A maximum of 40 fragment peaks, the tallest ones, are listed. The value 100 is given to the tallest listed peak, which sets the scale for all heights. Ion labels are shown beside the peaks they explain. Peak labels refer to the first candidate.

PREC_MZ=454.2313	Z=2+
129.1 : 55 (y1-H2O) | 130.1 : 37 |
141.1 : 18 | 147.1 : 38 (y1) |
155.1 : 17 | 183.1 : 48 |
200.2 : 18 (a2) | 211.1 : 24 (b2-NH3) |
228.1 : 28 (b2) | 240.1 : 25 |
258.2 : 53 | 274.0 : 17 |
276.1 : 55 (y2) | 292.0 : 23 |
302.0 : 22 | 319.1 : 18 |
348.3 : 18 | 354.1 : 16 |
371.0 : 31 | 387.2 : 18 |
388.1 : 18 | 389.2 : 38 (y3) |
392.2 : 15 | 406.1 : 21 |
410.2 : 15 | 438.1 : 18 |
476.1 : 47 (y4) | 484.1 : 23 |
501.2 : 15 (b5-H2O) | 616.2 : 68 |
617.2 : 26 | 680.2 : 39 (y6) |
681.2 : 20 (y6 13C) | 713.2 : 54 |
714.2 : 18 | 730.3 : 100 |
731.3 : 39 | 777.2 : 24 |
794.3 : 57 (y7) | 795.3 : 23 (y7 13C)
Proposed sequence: INGM(+15.99)SIEK
Probability correct: 0.99
PTMs: oxidation on M4
Calculated monoisotopic mass: 906.4481 Da
Precursor neutral mass: 906.448 Da
Order not fixed by the main ion series: G3-M4

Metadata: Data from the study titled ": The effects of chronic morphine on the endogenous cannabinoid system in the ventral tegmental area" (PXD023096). The origin of the sample is Rattus norvegicus. Instrument = Orbitrap Fusion Lumos. Fragments were measured at unit resolution, so match them within 0.5 m/z.